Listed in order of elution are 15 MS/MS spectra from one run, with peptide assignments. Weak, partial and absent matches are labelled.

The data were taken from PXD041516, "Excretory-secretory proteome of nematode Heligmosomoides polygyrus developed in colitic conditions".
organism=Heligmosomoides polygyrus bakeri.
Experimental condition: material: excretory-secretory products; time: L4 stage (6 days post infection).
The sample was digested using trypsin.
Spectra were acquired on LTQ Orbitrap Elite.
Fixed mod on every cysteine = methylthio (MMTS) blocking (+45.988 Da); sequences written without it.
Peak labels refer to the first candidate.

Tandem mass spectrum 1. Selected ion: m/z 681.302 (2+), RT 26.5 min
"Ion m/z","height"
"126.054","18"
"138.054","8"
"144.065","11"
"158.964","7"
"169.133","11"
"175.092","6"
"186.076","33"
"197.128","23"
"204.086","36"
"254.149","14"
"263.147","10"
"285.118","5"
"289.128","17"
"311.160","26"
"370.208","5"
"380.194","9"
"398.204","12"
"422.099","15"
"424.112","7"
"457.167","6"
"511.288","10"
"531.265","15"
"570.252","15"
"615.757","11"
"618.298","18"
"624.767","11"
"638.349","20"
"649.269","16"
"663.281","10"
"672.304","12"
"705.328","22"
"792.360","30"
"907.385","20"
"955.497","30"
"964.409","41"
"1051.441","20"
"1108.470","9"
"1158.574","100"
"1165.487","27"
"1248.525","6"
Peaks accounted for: no assignments
Leading candidate: not identified
Observed mass: 1360.589 Da

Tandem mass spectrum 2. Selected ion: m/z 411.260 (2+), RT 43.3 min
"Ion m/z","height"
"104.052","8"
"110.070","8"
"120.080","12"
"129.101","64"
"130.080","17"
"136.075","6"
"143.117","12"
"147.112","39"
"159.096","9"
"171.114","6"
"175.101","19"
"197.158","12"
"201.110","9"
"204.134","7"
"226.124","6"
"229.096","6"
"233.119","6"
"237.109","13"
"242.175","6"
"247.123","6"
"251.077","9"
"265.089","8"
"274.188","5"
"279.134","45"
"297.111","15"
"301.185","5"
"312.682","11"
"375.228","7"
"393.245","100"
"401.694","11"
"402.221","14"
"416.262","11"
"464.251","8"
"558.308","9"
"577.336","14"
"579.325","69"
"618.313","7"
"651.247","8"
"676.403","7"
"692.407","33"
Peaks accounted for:
- y4, 416.262
- y5, 579.325
- y6, 692.407
- Y immonium, 136.075
Leading candidate: KIYGLAR via the M+1 peak
How sure: probable, 90%
Observed mass: 820.505 Da (M+1 peak)

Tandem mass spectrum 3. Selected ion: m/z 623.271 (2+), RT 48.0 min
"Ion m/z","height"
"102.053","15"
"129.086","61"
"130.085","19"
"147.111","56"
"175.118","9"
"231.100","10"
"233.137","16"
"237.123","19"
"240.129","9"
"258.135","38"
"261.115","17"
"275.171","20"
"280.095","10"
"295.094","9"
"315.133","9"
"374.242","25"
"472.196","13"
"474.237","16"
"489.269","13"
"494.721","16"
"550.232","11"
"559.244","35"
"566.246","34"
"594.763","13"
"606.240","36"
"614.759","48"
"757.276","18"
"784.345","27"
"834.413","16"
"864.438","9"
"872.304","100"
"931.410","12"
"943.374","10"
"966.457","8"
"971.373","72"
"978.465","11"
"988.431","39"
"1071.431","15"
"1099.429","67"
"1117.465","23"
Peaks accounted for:
- y1, 147.111
- y2, 275.171
- y3, 374.242
- y4, 489.269
- y7, 784.345
- y8, 931.410
- y9, 988.431
- y9^2, 494.721
- y10, 1117.465
- y10^2, 559.244
- y11^2, 594.763
- b4, 315.133
- b8, 757.276
- b9, 872.304
- b10, 971.373
- b11, 1099.429
- y1-NH3, 130.085
- y10-H2O^2, 550.232
- a10, 943.374
- a11, 1071.431
- precursor-NH3^2, 614.759
Leading candidate: GAEGFSADDVQK and a sodium ion in place of a proton (+21.982 Da), position not fixed by the fragments
How sure: probable, 90%
Observed mass: 1244.527 Da

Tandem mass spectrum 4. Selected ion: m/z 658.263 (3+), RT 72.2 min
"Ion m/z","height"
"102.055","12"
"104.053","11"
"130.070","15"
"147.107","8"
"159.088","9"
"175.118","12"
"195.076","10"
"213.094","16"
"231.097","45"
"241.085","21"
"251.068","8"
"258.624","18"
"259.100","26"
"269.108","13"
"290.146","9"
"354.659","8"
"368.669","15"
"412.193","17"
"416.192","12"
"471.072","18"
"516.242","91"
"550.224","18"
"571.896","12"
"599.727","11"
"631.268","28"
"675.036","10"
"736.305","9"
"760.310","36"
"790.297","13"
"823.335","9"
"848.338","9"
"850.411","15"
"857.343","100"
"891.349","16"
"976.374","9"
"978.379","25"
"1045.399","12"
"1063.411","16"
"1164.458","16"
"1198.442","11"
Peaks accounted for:
- y1, 175.118
- y2, 290.146
- y4, 516.242
- y4^2, 258.624
- y5, 631.268
- y6, 760.310
- y7, 891.349
- y8, 978.379
- y9, 1164.458
- y14^2, 857.343
- y14^3, 571.896
- y14-H2O^2, 848.338
- b7-H2O, 790.297
- b8-H2O, 976.374
- b9-H2O, 1063.411
- a1, 102.055
- a2, 231.097
- int. PEDHA, 550.224
- int. PEDHAW, 736.305
- M immonium, 104.053
Leading candidate: EEPEDHAWSMEDPEDR via the M+1 peak
How sure: secure, 99%
Observed mass: 1971.767 Da (M+1 peak)

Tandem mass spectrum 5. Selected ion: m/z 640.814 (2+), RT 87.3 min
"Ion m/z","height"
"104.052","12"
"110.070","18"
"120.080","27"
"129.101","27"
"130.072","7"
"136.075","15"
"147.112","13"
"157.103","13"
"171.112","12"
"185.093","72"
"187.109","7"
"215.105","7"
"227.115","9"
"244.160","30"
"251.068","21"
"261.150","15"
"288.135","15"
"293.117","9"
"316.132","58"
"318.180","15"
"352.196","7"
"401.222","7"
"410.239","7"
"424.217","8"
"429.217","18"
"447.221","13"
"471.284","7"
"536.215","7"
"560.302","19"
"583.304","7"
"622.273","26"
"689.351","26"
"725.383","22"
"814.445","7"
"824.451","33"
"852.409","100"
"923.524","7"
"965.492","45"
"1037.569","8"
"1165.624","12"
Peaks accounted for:
- y1, 147.112
- y3, 318.180
- y4, 447.221
- y5, 560.302
- y6, 689.351
- y7, 852.409
- y8, 965.492
- b2, 185.093
- b3, 316.132
- b4, 429.217
- y1-H2O, 129.101
- a3, 288.135
- a4, 401.222
- M immonium, 104.052
- Y immonium, 136.075
Leading candidate: [Delta:H(2)C(2)]-TGMIYEIEGNK
How sure: probable, 90%
Observed mass: 1279.613 Da

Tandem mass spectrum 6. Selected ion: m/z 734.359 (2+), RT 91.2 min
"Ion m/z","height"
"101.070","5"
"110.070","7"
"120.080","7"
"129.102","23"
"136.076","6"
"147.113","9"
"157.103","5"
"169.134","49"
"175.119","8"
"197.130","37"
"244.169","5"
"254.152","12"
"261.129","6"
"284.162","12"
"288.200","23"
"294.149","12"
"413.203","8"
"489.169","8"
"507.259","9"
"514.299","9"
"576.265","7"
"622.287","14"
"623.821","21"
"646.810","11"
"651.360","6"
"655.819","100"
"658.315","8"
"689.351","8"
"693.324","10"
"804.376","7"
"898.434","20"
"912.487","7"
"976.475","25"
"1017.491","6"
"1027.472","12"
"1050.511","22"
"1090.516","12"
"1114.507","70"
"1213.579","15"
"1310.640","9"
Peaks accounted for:
- y1, 147.113
- y2, 294.149
- y4, 507.259
- y5, 622.287
- y7, 898.434
- y8, 1027.472
- y9, 1114.507
- y10, 1213.579
- y11, 1310.640
- y11^2, 655.819
- b3, 254.152
- y9-CH4SO, 1050.511
- y11-CH4SO^2, 623.821
- y11-H2O^2, 646.810
- a2, 129.102
- int. VP-CO, 169.134
- int. VP, 197.130
- int. PVS, 284.162
- int. PVSE, 413.203
- int. PVSEY, 576.265
- int. PVSEYL, 689.351
- Y immonium, 136.076
Leading candidate: GVPVSEYLDNVM[Oxidation]K via the M+1 peak
How sure: probable, 90%
Observed mass: 1466.703 Da (M+1 peak)

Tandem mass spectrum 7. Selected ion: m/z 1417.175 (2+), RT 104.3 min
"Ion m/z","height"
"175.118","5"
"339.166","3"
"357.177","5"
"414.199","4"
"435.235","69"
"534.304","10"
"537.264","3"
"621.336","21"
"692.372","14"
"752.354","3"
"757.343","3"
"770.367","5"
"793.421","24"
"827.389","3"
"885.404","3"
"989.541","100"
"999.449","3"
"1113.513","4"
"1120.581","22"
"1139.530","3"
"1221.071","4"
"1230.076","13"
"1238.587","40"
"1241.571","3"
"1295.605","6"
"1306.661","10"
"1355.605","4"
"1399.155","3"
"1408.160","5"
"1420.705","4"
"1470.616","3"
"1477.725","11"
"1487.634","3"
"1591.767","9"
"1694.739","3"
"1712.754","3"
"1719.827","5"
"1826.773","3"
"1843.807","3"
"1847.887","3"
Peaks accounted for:
- y1, 175.118
- y3, 435.235
- y4, 534.304
- y5, 621.336
- y6, 692.372
- y7, 793.421
- y9, 989.541
- y10, 1120.581
- y11, 1306.661
- y12, 1420.705
- y13, 1477.725
- y14, 1591.767
- y15, 1719.827
- y16, 1847.887
- y21^2, 1139.530
- y23^2, 1238.587
- y24^2, 1295.605
- b3, 357.177
- b7, 770.367
- b8, 827.389
- b11, 1113.513
- b12, 1241.571
- b16, 1712.754
- b17, 1843.807
- y23-NH3^2, 1230.076
- b3-H2O, 339.166
- b5-H2O, 537.264
- b7-H2O, 752.354
- b16-H2O, 1694.739
- b17-NH3, 1826.773
- precursor-NH3^2, 1408.160
- int. PTSQ, 414.199
Leading candidate: ELNPTSQGGTQQNGNWMPVTASVPYR via the M+1 peak
How sure: secure, 99%
Observed mass: 2832.335 Da (M+1 peak)

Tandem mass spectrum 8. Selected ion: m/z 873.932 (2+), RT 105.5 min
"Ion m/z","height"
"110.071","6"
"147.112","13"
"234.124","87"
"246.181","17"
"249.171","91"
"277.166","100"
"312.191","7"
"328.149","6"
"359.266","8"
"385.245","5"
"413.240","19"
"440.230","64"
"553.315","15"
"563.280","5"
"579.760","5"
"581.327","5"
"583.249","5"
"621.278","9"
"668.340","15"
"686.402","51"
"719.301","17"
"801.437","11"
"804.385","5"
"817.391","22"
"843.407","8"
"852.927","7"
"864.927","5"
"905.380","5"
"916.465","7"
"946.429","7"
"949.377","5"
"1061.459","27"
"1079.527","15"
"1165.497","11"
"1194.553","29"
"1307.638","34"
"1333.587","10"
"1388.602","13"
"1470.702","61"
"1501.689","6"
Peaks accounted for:
- y1, 147.112
- y2, 246.181
- y10, 1194.553
- y11, 1307.638
- y12, 1470.702
- b2, 277.166
- b3, 440.230
- b4, 553.315
- b12, 1501.689
- a2, 249.171
- precursor-H2O^2, 864.927
- H immonium, 110.071
Leading candidate: [Delta:H(2)C(2)]-HLYIEEKLCENGVK
How sure: outside chance, 25%
Other contenders: [Delta:H(2)C(2)]-HYLIEEKLCENGVK (outside chance, 15%)
Observed mass: 1745.849 Da

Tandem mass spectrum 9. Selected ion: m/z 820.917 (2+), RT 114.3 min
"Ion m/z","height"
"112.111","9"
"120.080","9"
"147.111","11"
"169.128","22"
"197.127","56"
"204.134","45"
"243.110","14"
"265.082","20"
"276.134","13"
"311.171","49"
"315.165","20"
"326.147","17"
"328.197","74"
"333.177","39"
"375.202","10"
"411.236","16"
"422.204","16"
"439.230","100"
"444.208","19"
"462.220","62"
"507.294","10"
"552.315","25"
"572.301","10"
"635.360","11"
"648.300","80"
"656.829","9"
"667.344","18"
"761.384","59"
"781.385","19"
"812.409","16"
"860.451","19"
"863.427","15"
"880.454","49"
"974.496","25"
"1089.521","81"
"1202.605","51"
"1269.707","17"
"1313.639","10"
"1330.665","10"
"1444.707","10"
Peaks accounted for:
- y1, 147.111
- y2, 204.134
- y3, 333.177
- y4, 462.220
- y5, 648.300
- y6, 761.384
- y7, 860.451
- y8, 974.496
- y9, 1089.521
- y10, 1202.605
- y11, 1330.665
- y12, 1444.707
- b2, 197.127
- b3, 311.171
- b4, 439.230
- b5, 552.315
- b6, 667.344
- b7, 781.385
- b8, 880.454
- y3-H2O, 315.165
- y4-H2O, 444.208
- y11-NH3, 1313.639
- y11-H2O^2, 656.829
- b4-NH3, 422.204
- b8-NH3, 863.427
- a1, 112.111
- a4, 411.236
- precursor-NH3^2, 812.409
- int. NQ, 243.110
Leading candidate: [Delta:H(2)C(2)]-LGNQLDNVLWEEGK
How sure: probable, 85%
Observed mass: 1639.819 Da

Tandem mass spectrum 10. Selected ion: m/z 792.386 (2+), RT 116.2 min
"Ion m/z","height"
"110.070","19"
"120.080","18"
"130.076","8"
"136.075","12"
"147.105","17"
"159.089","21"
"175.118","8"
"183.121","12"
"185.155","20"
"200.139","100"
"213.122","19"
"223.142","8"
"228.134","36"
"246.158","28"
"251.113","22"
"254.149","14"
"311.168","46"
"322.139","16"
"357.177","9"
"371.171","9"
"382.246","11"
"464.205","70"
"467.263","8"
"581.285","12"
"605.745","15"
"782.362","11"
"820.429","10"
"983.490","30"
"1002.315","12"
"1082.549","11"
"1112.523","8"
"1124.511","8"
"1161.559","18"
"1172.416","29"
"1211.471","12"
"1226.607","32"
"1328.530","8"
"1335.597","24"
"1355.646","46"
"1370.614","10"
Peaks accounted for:
- y6, 820.429
- y7, 983.490
- y8, 1082.549
- y10, 1226.607
- y11, 1355.646
- b2, 228.134
- b3, 357.177
- a2, 200.139
- F immonium, 120.080
- Y immonium, 136.075
Leading candidate: NIEGSVYTYYFVK via the M+1 peak
How sure: uncertain, 60%
Observed mass: 1582.757 Da (M+1 peak)

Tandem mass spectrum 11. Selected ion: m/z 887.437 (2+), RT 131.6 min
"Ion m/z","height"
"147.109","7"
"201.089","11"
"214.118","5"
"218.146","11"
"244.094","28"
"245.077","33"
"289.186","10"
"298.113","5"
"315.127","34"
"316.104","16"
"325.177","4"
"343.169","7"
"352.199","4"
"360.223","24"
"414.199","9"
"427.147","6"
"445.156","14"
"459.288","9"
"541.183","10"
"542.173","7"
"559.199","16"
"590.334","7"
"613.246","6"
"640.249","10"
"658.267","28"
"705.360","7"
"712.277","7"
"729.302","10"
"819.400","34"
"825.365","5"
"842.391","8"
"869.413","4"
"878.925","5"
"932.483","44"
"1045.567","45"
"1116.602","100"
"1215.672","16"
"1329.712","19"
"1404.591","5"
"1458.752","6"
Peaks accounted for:
- y2, 218.146
- y3, 289.186
- y4, 360.223
- y5, 459.288
- y6, 590.334
- y7, 705.360
- y8, 819.400
- y9, 932.483
- y10, 1045.567
- y11, 1116.602
- y12, 1215.672
- y13, 1329.712
- y14, 1458.752
- b2, 245.077
- b4, 445.156
- b5, 559.199
- b6, 658.267
- b7, 729.302
- b8, 842.391
- b4-H2O, 427.147
- b5-H2O, 541.183
- b5-NH3, 542.173
- b6-H2O, 640.249
- b7-NH3, 712.277
- b8-NH3, 825.365
- precursor-NH3^2, 878.925
- int. NV, 214.118
- int. EN, 244.094
- int. AEN, 315.127
- int. AENV, 414.199
Leading candidate: DQ[Deamidated]AENVALINDMVAAAK
How sure: probable, 90%
Observed mass: 1772.859 Da

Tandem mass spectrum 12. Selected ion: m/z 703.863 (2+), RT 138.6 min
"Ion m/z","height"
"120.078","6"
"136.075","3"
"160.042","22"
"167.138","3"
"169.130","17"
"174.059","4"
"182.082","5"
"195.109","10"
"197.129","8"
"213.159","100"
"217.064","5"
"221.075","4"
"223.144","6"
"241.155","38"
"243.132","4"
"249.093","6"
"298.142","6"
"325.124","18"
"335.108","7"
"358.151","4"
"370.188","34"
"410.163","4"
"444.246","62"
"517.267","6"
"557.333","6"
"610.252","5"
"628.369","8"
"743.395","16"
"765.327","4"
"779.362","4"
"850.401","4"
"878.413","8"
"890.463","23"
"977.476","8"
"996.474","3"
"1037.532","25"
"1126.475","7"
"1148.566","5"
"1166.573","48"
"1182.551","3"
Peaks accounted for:
- y4, 444.246
- y5, 557.333
- y6, 628.369
- y7, 743.395
- y8, 890.463
- y9, 1037.532
- y10, 1166.573
- b2, 241.155
- b4, 517.267
- b6, 779.362
- b7, 850.401
- y10-H2O, 1148.566
- b2-H2O, 223.144
- a2, 213.159
- int. PAE, 298.142
Leading candidate: [Delta:H(2)C(2)]-TIEFFDALPAEK
How sure: favoured, 65%
Observed mass: 1405.711 Da

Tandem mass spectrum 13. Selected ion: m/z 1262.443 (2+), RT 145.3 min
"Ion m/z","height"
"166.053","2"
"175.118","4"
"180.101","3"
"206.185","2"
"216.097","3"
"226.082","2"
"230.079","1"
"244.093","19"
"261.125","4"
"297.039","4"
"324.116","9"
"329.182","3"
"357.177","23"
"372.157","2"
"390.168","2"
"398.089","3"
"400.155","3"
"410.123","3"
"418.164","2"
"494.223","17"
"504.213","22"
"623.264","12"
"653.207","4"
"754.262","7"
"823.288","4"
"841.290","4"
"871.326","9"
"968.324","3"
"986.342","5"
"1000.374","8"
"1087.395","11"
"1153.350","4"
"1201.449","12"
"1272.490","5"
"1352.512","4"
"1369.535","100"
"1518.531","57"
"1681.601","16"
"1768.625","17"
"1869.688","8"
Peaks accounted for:
- y1, 175.118
- y2, 324.116
- y4, 494.223
- y5, 623.264
- y7, 871.326
- y8, 1000.374
- y9, 1087.395
- y10, 1201.449
- y11, 1272.490
- y12, 1369.535
- y13, 1518.531
- y14, 1681.601
- y15, 1768.625
- y16, 1869.688
- b2, 244.093
- b3, 357.177
- b4, 504.213
- b5, 653.207
- b6, 754.262
- b7, 841.290
- b9, 1153.350
- y12-NH3, 1352.512
- b2-H2O, 226.082
- b7-H2O, 823.288
- b8-H2O, 986.342
- a2, 216.097
- a3, 329.182
- int. LM[Oxidation], 261.125
- int. M[Oxidation]C, 297.039
- int. ELM[Oxidation]-H2O, 372.157
- int. ELM[Oxidation], 390.168
- int. M[Oxidation]CT, 398.089
- int. LM[Oxidation]C, 410.123
Leading candidate: NELM[Oxidation]CTSYCPANSECVEGICR via the M+2 peak
How sure: secure, 99%
Observed mass: 2522.871 Da (M+2 peak)

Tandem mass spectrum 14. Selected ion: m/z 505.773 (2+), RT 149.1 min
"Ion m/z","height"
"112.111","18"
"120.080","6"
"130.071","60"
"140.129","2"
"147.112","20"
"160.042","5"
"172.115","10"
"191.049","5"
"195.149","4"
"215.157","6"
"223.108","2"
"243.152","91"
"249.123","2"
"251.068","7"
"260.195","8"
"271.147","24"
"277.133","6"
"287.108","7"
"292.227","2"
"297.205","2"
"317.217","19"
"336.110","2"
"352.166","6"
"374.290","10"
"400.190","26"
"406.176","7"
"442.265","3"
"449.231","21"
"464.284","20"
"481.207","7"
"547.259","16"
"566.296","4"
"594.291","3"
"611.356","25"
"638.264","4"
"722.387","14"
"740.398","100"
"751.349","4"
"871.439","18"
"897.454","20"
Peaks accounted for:
- y1, 147.112
- y2, 260.195
- y3, 317.217
- y4, 464.284
- y5, 611.356
- y6, 740.398
- y7, 871.439
- b2, 271.147
- b3, 400.190
- b4, 547.259
- b6, 751.349
- y6-H2O, 722.387
- a1, 112.111
- a2, 243.152
- int. FFG, 352.166
- int. EFFG, 481.207
- F immonium, 120.080
Leading candidate: [Delta:H(2)C(2)]-IMEFFGLK
How sure: favoured, 80%
Observed mass: 1009.531 Da

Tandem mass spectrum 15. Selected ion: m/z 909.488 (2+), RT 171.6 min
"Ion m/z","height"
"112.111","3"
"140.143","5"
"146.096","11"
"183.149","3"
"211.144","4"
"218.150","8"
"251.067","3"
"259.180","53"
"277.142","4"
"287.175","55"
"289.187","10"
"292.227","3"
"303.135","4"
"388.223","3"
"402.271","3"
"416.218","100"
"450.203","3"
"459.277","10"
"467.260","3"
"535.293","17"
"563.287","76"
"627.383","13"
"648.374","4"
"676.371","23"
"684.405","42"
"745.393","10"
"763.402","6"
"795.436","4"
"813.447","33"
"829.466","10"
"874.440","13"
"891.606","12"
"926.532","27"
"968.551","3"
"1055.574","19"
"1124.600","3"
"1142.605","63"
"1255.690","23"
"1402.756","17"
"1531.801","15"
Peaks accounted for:
- y2, 218.150
- y3, 289.187
- y4, 402.271
- y7, 627.383
- y8, 684.405
- y9, 813.447
- y10, 926.532
- y11, 1055.574
- y12, 1142.605
- y13, 1255.690
- y14, 1402.756
- y15, 1531.801
- b2, 287.175
- b3, 416.218
- b4, 563.287
- b5, 676.371
- b6, 763.402
- y9-H2O, 795.436
- y12-H2O, 1124.600
- b6-H2O, 745.393
- b7-H2O, 874.440
- a1, 112.111
- a2, 259.180
- a3, 388.223
- a4, 535.293
- a5, 648.374
Leading candidate: [Delta:H(2)C(2)]-IFEFLSEIEGPAGLAAK
How sure: probable, 90%
Observed mass: 1816.961 Da